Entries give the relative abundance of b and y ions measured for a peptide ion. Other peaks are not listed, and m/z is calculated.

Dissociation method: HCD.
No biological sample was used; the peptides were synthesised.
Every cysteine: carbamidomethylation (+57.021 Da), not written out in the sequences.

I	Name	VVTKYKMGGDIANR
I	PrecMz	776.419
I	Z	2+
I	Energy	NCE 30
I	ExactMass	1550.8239
ProductMz,rel. int.,label
175.12,16,y1
199.14,36,b2
289.16,6,y2
300.19,21,b3
360.20,8,y3
428.29,18,b4
473.28,55,y4
481.25,5,y9^2+
562.78,6,y10^2+
588.31,3,y5
591.35,42,b5
626.83,27,y11^2+
645.33,12,y6
677.35,85,y12^2+
702.35,74,y7
719.45,11,b6
726.89,18,y13^2+
833.39,100,y8
850.49,12,b7
907.51,4,b8
961.49,92,y9
1079.56,12,b10
1124.55,88,y10
1252.65,12,y11
1353.69,15,y12
$$$$

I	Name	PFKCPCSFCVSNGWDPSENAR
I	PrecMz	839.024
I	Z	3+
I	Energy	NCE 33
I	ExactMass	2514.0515
ProductMz,rel. int.,label
175.12,5,y1
245.12,4,y4^2+
245.13,4,b2
246.16,2,y2
337.17,7,y6^2+
360.20,5,y3
373.22,3,b3
394.68,1,y7^2+
395.67,1,b6^2+
439.19,1,b7^2+
489.24,3,y4
512.72,2,b8^2+
533.25,8,b4
576.27,7,y5
592.74,2,b9^2+
642.27,2,b10^2+
673.33,100,y6
771.32,2,b13^2+
788.35,21,y7
790.34,2,b6
877.37,1,b7
921.87,1,b15^2+
974.43,6,y8
1024.44,3,b8
1031.45,12,y9
1145.50,6,y10
1184.47,2,b9
1232.53,11,y11
1283.54,2,b10
1331.60,3,y12
1370.57,1,b11
1491.63,1,y13
$$$$

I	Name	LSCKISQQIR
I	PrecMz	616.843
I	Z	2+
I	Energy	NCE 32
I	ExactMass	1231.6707
ProductMz,rel. int.,label
175.12,12,y1
201.12,5,b2
288.20,5,y2
361.15,6,b3
416.26,8,y3
436.77,14,y7^2+
473.24,1,b8^2+
489.25,13,b4
516.78,47,y8^2+
544.32,11,y4
560.30,48,y9^2+
602.33,18,b5
631.35,100,y5
689.37,2,b6
744.44,86,y6
817.42,1,b7
872.53,31,y7
945.48,2,b8
1032.56,14,y8
1058.57,2,b9
1119.59,4,y9
$$$$

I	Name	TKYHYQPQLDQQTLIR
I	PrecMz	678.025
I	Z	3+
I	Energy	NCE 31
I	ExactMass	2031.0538
ProductMz,rel. int.,label
175.12,35,y1
230.15,14,b2
288.20,14,y2
393.21,6,b3
401.29,17,y3
411.20,17,b6^2+
459.73,24,b7^2+
502.33,47,y4
523.76,35,b8^2+
530.27,20,b4
580.30,12,b9^2+
606.34,35,y10^2+
630.39,48,y5
637.81,9,b10^2+
693.34,20,b5
701.84,3,b11^2+
758.45,67,y6
816.39,4,b13^2+
820.43,7,y13^2+
821.39,59,b6
873.48,100,y7
901.96,4,y14^2+
918.45,5,b7
986.56,71,y8
1046.51,18,b8
1114.62,11,y9
1159.59,3,b9
1211.67,24,y10
1274.62,4,b10
1502.80,3,y12
$$$$

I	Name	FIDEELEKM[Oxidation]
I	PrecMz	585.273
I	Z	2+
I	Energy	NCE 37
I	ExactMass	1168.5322
ProductMz,rel. int.,label
166.05,36,y1
261.16,26,b2
294.15,100,y2
376.19,16,b3
423.19,40,y3
536.27,28,y4
665.32,14,y5
794.36,10,y6
909.39,54,y7
1022.47,8,y8
$$$$

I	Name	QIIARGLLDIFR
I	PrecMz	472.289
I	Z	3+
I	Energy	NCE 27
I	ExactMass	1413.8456
ProductMz,rel. int.,label
175.12,4,y1
218.14,1,y3^2+
242.15,3,b2
275.65,1,y4^2+
322.19,9,y2
332.19,3,y5^2+
355.23,1,b3
435.27,21,y3
495.30,7,y8^2+
530.82,45,y9^2+
550.30,37,y4
587.36,100,y10^2+
643.90,10,y11^2+
663.38,15,y5
752.48,1,b7
776.47,1,y6
833.49,2,y7
$$$$

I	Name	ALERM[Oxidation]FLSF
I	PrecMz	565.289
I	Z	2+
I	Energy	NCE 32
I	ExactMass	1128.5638
ProductMz,rel. int.,label
166.09,91,y1
185.13,14,b2
253.12,100,y2
309.16,5,b5^2+
314.17,1,b3
366.20,2,y3
382.69,10,b6^2+
439.23,2,b7^2+
470.27,7,b4
482.75,11,b8^2+
529.77,1,y8^2+
617.31,16,b5
764.38,78,b6
816.41,5,y6
877.46,75,b7
945.45,14,y7
964.49,27,b8
1058.53,1,y8
$$$$

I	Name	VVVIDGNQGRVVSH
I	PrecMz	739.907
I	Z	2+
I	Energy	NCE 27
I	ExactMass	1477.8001
ProductMz,rel. int.,label
156.08,76,y1
199.14,99,b2
243.11,97,y2
298.21,83,b3
591.30,39,y11^2+
640.84,100,y12^2+
953.49,41,y9
1068.52,87,y10
1181.60,64,y11
1236.71,63,b12
1323.74,54,b13
$$$$

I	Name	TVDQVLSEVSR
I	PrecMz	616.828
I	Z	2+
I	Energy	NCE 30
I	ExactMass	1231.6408
ProductMz,rel. int.,label
175.12,11,y1
201.12,46,b2
262.15,9,y2
316.15,14,b3
361.22,8,y3
444.21,20,b4
490.26,12,y4
543.28,12,b5
577.29,55,y5
656.36,3,b6
690.38,100,y6
789.45,42,y7
917.51,19,y8
1032.53,92,y9
$$$$

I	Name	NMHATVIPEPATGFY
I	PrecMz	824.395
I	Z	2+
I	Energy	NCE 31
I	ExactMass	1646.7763
ProductMz,rel. int.,label
182.08,18,y1
329.15,26,y2
383.15,17,b3
454.19,23,b4
487.22,8,y4
555.23,28,b5
654.30,47,b6
655.31,55,y6
767.37,100,y14^2+
767.39,100,b7
993.48,46,b9
994.49,9,y9
$$$$

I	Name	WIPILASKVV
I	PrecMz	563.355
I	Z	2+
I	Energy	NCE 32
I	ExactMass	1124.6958
ProductMz,rel. int.,label
118.09,6,y1
217.15,9,y2
300.17,33,b2
308.71,1,y6^2+
345.25,9,y3
365.25,1,y7^2+
397.22,2,b3
413.77,100,y8^2+
432.28,13,y4
470.32,1,y9^2+
503.32,18,y5
510.31,1,b4
616.40,45,y6
623.39,1,b5
694.43,1,b6
729.49,8,y7
781.46,1,b7
826.54,65,y8
909.56,1,b8
939.62,1,y9
1008.62,1,b9
$$$$

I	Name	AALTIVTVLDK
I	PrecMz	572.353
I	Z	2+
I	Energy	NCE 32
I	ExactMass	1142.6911
ProductMz,rel. int.,label
143.08,49,b2
147.11,66,y1
256.17,51,b3
262.14,20,y2
357.21,25,b4
375.22,22,y3
575.34,44,y5
674.41,100,y6
787.49,66,y7
888.54,88,y8
1001.62,32,y9
$$$$